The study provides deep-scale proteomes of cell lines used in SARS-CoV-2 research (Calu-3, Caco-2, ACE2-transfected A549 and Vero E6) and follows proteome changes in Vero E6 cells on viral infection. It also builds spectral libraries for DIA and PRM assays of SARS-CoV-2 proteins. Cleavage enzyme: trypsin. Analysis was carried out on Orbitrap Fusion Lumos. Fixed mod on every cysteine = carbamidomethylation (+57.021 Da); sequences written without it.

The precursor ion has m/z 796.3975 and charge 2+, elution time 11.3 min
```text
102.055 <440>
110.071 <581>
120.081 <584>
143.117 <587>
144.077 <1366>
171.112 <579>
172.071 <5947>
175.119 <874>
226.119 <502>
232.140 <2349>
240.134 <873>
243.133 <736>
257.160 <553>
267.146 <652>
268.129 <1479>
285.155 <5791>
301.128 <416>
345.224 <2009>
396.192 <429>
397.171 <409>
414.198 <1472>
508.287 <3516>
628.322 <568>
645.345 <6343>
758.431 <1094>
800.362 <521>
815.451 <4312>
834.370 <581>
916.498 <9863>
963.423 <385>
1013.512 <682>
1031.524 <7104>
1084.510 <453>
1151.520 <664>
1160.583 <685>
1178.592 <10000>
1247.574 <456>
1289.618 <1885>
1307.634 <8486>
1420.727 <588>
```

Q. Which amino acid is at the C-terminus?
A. Arginine, written R.

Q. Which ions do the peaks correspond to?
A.
* 175.119 = y1
* 232.140 = y2
* 345.224 = y3
* 508.287 = y4
* 645.345 = y5
* 758.431 = y6
* 815.451 = y7
* 916.498 = y8
* 1031.524 = y9
* 1178.592 = y10
* 1307.634 = y11
* 1420.727 = y12
* 172.071 = b2
* 285.155 = b3
* 414.198 = b4
* 1084.510 = b10
* 1247.574 = b11
* 628.322 = y5-NH3
* 1013.512 = y9-H2O
* 1160.583 = y10-H2O
* 1289.618 = y11-H2O
* 267.146 = b3-H2O
* 268.129 = b3-NH3
* 397.171 = b4-NH3
* 144.077 = a2
* 257.160 = a3
* 143.117 = int. GL-CO
* 171.112 = int. GL
* 243.133 = int. LE
* 301.128 = int. HY
* 102.055 = E immonium
* 110.071 = H immonium
* 120.081 = F immonium

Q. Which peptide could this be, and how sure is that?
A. NGLEFDTGIHYIGR
Reliability: secure

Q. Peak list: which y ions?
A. y1, y2, y3, y4, y5, y6, y7, y8, y9, y10, y11 and y12.

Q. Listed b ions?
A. b2, b3, b4, b10 and b11.

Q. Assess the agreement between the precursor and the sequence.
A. The error is +0.9 ppm, given a calculated m/z of 796.3968.